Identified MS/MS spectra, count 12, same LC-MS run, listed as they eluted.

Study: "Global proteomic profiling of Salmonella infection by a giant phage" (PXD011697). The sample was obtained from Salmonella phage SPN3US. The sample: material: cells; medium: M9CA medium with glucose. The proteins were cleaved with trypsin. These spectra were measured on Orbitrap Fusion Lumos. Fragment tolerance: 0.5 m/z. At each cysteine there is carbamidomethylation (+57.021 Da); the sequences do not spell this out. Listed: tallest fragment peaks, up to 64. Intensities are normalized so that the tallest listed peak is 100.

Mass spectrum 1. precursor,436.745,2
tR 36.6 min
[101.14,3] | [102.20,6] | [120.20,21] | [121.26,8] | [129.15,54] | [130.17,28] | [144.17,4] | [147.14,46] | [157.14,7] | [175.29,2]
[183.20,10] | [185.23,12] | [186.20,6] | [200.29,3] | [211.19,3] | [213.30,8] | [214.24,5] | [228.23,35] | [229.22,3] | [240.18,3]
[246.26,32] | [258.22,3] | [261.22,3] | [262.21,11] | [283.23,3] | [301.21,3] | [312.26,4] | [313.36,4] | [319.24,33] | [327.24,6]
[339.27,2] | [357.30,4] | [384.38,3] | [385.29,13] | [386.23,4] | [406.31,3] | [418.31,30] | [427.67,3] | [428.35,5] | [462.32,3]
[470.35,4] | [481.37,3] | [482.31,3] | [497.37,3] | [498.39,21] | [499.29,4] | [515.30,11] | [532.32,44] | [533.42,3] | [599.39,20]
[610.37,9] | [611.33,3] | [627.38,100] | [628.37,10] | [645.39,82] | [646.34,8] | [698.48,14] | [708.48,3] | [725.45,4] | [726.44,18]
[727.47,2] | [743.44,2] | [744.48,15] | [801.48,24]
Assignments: y1 = 147.14, y2 = 262.21, y3 = 319.24, y4 = 418.31, y5 = 532.32, y6 = 645.39, y7 = 744.48, y8 = 801.48, b2 = 129.15, b3 = 228.23, b8 = 726.44, y3-H2O = 301.21, y5-NH3 = 515.30, b8-H2O = 708.48, a2 = 101.14, a3 = 200.29, a8 = 698.48, y5 M+1 = 533.42, y6 M+1 = 646.34
Best match: AGVLNVGDK
Reliability: 0.99
Could also be: none close
Theoretical neutral mass: 871.4763 Da
Cleavages seen: 8 of 8
Precursor neutral mass: 871.475 Da
Order not shown by the fragments: none

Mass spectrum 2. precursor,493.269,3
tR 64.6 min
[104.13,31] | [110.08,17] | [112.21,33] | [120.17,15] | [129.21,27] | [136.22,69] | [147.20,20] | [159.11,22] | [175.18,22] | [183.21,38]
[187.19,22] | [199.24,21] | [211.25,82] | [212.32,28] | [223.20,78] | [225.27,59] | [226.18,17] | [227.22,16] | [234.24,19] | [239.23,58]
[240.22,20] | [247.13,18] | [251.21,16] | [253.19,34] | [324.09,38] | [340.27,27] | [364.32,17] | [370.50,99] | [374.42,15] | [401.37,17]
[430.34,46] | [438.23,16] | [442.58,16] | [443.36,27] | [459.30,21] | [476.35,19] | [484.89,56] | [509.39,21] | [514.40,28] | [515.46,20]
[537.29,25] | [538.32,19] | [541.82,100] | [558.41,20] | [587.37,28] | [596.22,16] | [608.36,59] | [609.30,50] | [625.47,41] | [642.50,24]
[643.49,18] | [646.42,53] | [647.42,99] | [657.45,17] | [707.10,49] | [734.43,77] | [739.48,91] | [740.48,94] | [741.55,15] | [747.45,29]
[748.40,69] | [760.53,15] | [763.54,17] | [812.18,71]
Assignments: y1 = 175.18, y3 = 401.37, y4 = 514.40, y5 = 642.50, b4 = 438.23, b5 = 537.29, b6 = 608.36, b11^2 = 596.22, b2-H2O = 234.24, y6^2 or b7^2 = 370.50, y6 or b7 = 739.48, Imm-M = 104.13, Imm-H = 110.08
Best match: HNGEVAMPQLLLR
Reliability: 0.99
Could also be: none close
Theoretical neutral mass: 1476.7871 Da
Cleavages seen: 8 of 12
Source protein: Uncharacterized protein (SPN3US_0228, G5DEX1)
Taxon: Salmonella phage
Precursor neutral mass: 1476.785 Da
Order not shown by the fragments: H1-E4, M7-P8

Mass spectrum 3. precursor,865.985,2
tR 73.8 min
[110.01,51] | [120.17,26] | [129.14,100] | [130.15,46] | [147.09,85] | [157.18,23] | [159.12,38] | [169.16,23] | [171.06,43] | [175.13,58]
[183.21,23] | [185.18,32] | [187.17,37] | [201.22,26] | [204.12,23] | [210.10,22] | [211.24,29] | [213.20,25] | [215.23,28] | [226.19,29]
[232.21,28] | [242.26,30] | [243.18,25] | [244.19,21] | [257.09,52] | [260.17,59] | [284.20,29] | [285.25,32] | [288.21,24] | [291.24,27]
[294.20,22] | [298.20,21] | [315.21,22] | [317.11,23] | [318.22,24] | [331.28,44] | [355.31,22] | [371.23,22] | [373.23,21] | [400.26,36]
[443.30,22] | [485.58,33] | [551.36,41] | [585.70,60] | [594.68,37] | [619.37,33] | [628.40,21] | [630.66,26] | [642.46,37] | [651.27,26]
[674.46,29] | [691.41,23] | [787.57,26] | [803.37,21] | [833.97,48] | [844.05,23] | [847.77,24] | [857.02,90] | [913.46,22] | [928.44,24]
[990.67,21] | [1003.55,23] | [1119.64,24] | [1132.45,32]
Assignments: y1 = 147.09, y2 = 260.17, y3 = 331.28, b8 = 913.46, b10^2 = 551.36, y1-H2O = 129.14, y2-H2O = 242.26, b2-H2O = 171.06, b3-H2O = 318.22, precursor-H2O^2 = 857.02, Imm-F = 120.17
Best match: STFRPNPIGMSLVALK
Reliability: 0.99
Could also be: none close
Theoretical neutral mass: 1729.9549 Da
Cleavages seen: 5 of 15
Precursor neutral mass: 1729.955 Da
Order not shown by the fragments: S1-I8, G9-M10, S11-V13

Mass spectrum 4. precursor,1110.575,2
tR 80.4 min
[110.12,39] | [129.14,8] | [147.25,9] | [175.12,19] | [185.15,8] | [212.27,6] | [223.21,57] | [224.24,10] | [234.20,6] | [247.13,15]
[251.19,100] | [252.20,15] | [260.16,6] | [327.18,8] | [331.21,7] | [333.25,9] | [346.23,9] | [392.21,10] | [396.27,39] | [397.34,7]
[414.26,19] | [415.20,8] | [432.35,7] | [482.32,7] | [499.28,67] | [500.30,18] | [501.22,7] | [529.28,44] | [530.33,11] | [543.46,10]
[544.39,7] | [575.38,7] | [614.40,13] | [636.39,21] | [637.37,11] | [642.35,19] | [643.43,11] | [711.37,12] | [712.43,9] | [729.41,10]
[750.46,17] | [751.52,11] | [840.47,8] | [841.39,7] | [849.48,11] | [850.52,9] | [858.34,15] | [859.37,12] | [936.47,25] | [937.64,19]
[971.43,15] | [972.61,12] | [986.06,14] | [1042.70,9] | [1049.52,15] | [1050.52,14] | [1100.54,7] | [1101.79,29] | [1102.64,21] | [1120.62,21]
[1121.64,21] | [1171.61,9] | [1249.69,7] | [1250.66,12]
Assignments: y1 = 175.12, y4 = 499.28, y5 = 636.39, y6 = 750.46, y7 = 849.48, y8 = 936.47, y9 = 1049.52, y10 = 1120.62, y11 = 1249.69, b2 = 251.19, b3 = 414.26, b4 = 529.28, b5 = 642.35, b6 = 729.41, b7 = 858.34, b8 = 971.43, b9 = 1100.54, b10 = 1171.61, y4-NH3 = 482.32, b2-NH3 = 234.20, b3-H2O = 396.27, b6-H2O = 711.37, b7-H2O = 840.47, a2 = 223.21, a5 = 614.40, precursor-H2O^2 = 1101.79, b3-H2O M+1 = 397.34, y4 M+1 = 500.30, b4 M+1 = 530.33, y5 M+1 = 637.37, y8 M+1 = 937.64, b8 M+1 = 972.61
Best match: HLYDLSELEALSVNHPNLR
Reliability: 0.99
Could also be: none close
Theoretical neutral mass: 2219.1335 Da
Cleavages seen: 15 of 18
Precursor neutral mass: 2219.135 Da
Order not shown by the fragments: H1-L2, P16-L18

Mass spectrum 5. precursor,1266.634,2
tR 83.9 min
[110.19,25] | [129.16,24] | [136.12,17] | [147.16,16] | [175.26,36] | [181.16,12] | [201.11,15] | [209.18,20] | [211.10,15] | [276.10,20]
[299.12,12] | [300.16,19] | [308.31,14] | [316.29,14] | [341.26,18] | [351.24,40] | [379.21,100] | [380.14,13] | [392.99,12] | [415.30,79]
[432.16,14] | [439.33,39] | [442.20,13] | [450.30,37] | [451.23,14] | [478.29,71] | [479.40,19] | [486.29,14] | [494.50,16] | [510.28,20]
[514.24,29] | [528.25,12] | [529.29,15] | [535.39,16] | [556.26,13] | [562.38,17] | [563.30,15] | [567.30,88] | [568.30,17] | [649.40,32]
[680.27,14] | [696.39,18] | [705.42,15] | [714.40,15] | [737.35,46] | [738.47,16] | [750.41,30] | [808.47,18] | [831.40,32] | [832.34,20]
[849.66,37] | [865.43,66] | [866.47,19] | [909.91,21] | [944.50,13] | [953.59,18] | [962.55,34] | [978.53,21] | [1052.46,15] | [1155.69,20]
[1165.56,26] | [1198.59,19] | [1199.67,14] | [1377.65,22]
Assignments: y1 = 175.26, y4 = 494.50, y9 = 1052.46, y10 = 1165.56, y12 = 1377.65, y16^2 = 909.91, y17^2 = 953.59, b4 = 415.30, b5 = 514.24, b7 = 714.40, b11 = 1155.69, b7-H2O = 696.39, a5 = 486.29
Best match: VDAEVISPDKTPDLPNFAETFAR
Reliability: 0.90
Could also be: none close
Theoretical neutral mass: 2531.2544 Da
Cleavages seen: 9 of 22
Precursor neutral mass: 2531.253 Da
Order not shown by the fragments: V1-E4, P8-T11, P12-D13, P15-E19, T20-A22

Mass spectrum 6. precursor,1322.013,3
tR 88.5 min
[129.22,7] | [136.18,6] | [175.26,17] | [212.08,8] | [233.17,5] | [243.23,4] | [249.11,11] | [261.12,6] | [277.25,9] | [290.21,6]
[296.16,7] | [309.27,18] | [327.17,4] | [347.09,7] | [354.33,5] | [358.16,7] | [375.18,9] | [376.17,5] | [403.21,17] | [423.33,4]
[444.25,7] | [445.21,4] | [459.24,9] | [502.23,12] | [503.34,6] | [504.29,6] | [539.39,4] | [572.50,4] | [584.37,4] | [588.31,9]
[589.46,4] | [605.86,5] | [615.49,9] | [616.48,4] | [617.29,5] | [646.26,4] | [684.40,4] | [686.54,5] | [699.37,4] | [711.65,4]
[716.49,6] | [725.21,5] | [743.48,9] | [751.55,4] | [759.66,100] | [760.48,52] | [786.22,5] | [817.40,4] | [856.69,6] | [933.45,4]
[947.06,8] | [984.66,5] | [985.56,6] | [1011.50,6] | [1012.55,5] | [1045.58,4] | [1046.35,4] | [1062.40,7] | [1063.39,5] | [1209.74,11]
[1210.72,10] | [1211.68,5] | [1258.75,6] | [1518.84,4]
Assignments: y1 = 175.26, y2 = 290.21, y3 = 403.21, y5 = 615.49, y6 = 743.48, y7 = 856.69, y8 = 984.66, y10 = 1209.74, y13^2 = 759.66, b2 = 277.25, b11 = 1062.40, b13 = 1258.75, b6-NH3 = 617.29, a2 = 249.11, y4 or b5-NH3 = 502.23, Imm-Y = 136.18, y5 M+1 = 616.48, b11 M+1 = 1063.39
Best match: IYAGNDGGENAPVVKPTFIEPYNPPNPQQIQIVLDR
Reliability: 0.90
Could also be: none close
Theoretical neutral mass: 3963.0167 Da
Cleavages seen: 12 of 35
Source protein: Putative virion structural protein 25 (SPN3US_0258, G5DF01)
Taxon: Salmonella phage
Precursor neutral mass: 3963.017 Da
Order not shown by the fragments: I1-Y2, A3-A11, P12-V13, V14-N23, P24-N26, P27-Q28, I32-V33

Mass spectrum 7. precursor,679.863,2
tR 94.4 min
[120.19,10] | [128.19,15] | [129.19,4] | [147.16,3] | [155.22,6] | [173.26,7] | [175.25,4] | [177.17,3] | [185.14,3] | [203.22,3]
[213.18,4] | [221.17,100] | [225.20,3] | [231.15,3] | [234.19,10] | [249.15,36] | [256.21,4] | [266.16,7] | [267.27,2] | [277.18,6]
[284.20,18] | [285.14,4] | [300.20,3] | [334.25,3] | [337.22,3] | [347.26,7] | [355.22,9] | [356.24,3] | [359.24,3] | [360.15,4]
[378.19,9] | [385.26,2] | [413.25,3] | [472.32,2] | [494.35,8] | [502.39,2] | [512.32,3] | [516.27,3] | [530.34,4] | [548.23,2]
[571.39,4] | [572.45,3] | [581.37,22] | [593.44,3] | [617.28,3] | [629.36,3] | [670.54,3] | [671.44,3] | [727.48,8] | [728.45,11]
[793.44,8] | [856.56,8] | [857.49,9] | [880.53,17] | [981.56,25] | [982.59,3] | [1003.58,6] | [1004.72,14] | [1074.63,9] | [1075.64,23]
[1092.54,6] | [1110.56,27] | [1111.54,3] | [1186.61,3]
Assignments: y1 = 147.16, y2 = 234.19, y3 = 347.26, y4 = 494.35, y5 = 581.37, y7 = 793.44, y8 = 880.53, y9 = 981.56, y10 = 1110.56, y11^2 = 629.36, b2 = 249.15, b3 = 378.19, y10-H2O = 1092.54, b2-H2O = 231.15, b3-H2O = 360.15, b5-H2O = 548.23, a2 = 221.17, Imm-F = 120.19, y9 M+1 = 982.59, y10 M+1 = 1111.54
Best match: TFETSLVSFLSK
Reliability: 0.99
Could also be: none close
Theoretical neutral mass: 1357.7129 Da
Cleavages seen: 10 of 11
Source protein: Putative virion structural protein 4 (SPN3US_0050, G5DEE3)
Taxon: Salmonella phage
Precursor neutral mass: 1357.711 Da
Order not shown by the fragments: L6-V7

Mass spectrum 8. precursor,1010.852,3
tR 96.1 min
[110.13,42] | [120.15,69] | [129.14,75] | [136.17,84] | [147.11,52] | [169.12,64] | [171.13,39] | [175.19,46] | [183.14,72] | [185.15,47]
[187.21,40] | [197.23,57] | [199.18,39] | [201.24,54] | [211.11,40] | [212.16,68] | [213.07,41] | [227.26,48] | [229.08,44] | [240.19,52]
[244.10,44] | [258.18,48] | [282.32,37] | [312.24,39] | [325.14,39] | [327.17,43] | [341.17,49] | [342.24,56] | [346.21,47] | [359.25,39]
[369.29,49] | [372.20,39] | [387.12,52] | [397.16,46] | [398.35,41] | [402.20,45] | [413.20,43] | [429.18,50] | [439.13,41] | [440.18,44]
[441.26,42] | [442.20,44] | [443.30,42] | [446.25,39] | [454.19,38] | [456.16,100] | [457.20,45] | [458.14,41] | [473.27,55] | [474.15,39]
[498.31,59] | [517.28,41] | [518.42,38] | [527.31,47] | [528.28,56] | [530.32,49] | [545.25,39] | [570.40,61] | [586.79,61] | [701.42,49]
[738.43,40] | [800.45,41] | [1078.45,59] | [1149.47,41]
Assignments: y1 = 175.19, y3 = 402.20, y4 = 530.32, y9 = 1078.45, y10 = 1149.47, b5 = 570.40, b7 = 738.43, a2 or b4^2 = 229.08, Imm-F = 120.15
Best match: KQAELPASAEFINNPLGTACGFALQLNR
Reliability: 0.90
Could also be: none close
Theoretical neutral mass: 3029.5393 Da
Cleavages seen: 7 of 27
Precursor neutral mass: 3029.534 Da
Order not shown by the fragments: K1-L5, P6-A7, S8-T18, C20-L24, L26-N27

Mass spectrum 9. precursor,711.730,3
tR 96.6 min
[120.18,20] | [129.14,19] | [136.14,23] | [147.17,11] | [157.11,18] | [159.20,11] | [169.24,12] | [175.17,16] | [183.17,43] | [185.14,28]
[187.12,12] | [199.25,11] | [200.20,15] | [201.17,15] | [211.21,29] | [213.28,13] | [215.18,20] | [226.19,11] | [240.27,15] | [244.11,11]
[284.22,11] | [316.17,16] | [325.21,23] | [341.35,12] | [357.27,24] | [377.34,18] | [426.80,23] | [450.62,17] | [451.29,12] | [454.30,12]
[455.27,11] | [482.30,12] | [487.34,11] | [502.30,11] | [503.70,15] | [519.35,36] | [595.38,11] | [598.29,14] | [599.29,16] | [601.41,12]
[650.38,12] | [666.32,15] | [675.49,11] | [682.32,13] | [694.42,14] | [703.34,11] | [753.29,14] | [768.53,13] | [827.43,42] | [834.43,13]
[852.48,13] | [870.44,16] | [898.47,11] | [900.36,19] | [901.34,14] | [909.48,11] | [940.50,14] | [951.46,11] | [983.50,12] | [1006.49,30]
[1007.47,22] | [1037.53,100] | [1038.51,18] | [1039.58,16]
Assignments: y1 = 175.17, y4 = 487.34, y4^2 = 244.11, y7 = 827.43, y8 = 940.50, y9 = 1037.53, y9^2 = 519.35, b5 = 502.30, b6 = 599.29, b9 = 870.44, b10 = 983.50, y1-H2O = 157.11, y5-H2O = 598.29, b3-H2O = 316.17, y16^2 or b9-H2O = 852.48, y9 M+1 = 1038.51
Best match: MTTPAPLTGLLPLNPEQLAR
Reliability: 0.99
Could also be: none close
Theoretical neutral mass: 2132.1664 Da
Cleavages seen: 9 of 19
Precursor neutral mass: 2132.168 Da
Order not shown by the fragments: M1-A5, L7-G9, N14-E16, Q17-A19

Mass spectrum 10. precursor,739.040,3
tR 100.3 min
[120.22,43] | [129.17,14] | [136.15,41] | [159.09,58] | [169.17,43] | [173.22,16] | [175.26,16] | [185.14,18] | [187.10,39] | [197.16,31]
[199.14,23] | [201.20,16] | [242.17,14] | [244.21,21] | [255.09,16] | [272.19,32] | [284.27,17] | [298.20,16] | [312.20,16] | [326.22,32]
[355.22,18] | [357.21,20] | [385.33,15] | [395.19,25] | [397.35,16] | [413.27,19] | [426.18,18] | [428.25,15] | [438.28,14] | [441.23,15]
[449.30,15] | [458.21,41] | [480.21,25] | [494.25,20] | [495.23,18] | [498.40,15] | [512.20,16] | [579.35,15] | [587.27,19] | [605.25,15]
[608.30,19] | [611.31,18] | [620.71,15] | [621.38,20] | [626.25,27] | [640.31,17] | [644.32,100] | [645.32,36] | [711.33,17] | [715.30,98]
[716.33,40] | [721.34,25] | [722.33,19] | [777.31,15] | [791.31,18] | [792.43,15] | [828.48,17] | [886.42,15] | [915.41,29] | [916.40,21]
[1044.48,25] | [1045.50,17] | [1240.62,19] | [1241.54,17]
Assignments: y2 = 272.19, y3 = 458.21, y4 = 587.27, y5 = 644.32, y6 = 715.30, y7 = 828.48, y8 = 915.41, y9 = 1044.48, y11 = 1240.62, y11^2 = 620.71, b2 = 187.10, b7 = 791.31, y2-NH3 = 255.09, y3-NH3 = 441.23, y5-H2O = 626.25, b2-H2O = 169.17, b8-H2O = 886.42, y14^2 or b15-H2O^2 = 777.31, Imm-F = 120.22, Imm-W = 159.09, y5 M+1 = 645.32, y6 M+1 = 716.33, y8 M+1 = 916.40, y9 M+1 = 1045.50, y11 M+1 = 1241.54
Best match: SVFDVNEIAPVESLAGEWPR
Reliability: 0.99
Could also be: none close
Theoretical neutral mass: 2214.0957 Da
Cleavages seen: 11 of 19
Source protein: Receptor-recognising protein Gp38 domain-containing protein (SPN3US_0155, G5DEP8)
Taxon: Salmonella phage
Precursor neutral mass: 2214.098 Da
Order not shown by the fragments: S1-V2, F3-E7, I8-A9, P10-V11, P19-R20

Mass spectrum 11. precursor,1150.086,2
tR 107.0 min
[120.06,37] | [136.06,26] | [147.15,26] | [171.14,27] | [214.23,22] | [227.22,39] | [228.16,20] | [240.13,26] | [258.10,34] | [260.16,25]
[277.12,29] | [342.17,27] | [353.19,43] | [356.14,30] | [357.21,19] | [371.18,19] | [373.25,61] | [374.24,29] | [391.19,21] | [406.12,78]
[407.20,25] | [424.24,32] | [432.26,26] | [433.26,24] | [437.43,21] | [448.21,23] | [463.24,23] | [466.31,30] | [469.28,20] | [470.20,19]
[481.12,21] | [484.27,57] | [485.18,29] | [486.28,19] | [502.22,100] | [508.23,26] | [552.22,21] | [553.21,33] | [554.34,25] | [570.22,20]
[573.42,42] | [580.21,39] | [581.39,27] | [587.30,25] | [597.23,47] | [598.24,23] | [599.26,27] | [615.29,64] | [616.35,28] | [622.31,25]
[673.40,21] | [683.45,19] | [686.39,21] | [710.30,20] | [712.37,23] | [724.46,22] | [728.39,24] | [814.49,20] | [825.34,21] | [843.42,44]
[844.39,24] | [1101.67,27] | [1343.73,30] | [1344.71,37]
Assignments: y1 = 147.15, y2 = 260.16, y3 = 373.25, y5 = 573.42, y6 = 686.39, y7 = 814.49, y13 = 1343.73, b4 = 502.22, b5 = 615.29, b6 = 728.39, b7 = 843.42, b3-H2O = 356.14, b5-H2O = 597.23, b6-H2O = 710.30, b7-H2O = 825.34, a5 = 587.30, b5 M+1 = 616.35, b7 M+1 = 844.39
Best match: EDEQILDIGDASAQQLAEILK
Reliability: 0.99
Could also be: none close
Theoretical neutral mass: 2298.1591 Da
Cleavages seen: 11 of 20
Precursor neutral mass: 2298.157 Da
Order not shown by the fragments: E1-Q4, G9-Q14, A17-E18

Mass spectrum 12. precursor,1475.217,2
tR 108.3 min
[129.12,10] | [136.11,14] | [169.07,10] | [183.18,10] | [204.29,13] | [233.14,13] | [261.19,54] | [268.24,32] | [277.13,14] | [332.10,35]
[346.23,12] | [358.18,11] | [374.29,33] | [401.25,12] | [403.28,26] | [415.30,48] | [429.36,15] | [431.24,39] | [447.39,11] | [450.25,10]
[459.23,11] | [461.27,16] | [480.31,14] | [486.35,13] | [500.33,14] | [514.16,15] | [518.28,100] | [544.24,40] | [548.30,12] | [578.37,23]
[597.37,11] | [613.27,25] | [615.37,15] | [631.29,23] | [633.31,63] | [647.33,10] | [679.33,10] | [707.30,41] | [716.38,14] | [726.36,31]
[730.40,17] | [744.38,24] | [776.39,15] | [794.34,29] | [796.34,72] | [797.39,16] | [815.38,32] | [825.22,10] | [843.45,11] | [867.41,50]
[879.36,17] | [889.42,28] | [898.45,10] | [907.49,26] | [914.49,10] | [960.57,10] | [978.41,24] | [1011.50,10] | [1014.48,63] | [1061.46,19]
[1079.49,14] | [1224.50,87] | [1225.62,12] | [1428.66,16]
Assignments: y3 = 261.19, y4 = 374.29, y5 = 461.27, y6 = 518.28, y7 = 633.31, y8 = 796.34, y9 = 867.41, y10 = 1014.48, y12 = 1224.50, y14 = 1428.66, y16^2 = 815.38, b3 = 332.10, b4 = 431.24, b5 = 578.37, b6 = 707.30, b7 = 794.34, b8 = 907.49, b9 = 978.41, b10 = 1079.49, y1-H2O = 129.12, y6-H2O = 500.33, y7-H2O = 615.37, b7-H2O = 776.39, b8-H2O = 889.42, b9-H2O = 960.57, b10-H2O = 1061.46, a2 = 233.14, a4 = 403.28, a6 = 679.33, a8 or y17^2 = 879.36, y8 M+1 = 797.39, y12 M+1 = 1225.62
Best match: YPAVM[Oxidation]ESIATLEAEGFPIFAYDGSLGGK
Reliability: 0.99
Could also be: none close
Theoretical neutral mass: 2948.4154 Da
Cleavages seen: 19 of 27
Precursor neutral mass: 2948.419 Da
Order not shown by the fragments: Y1-A3, L11-E12, A13-E14, G15-F16, P17-I18, G26-K28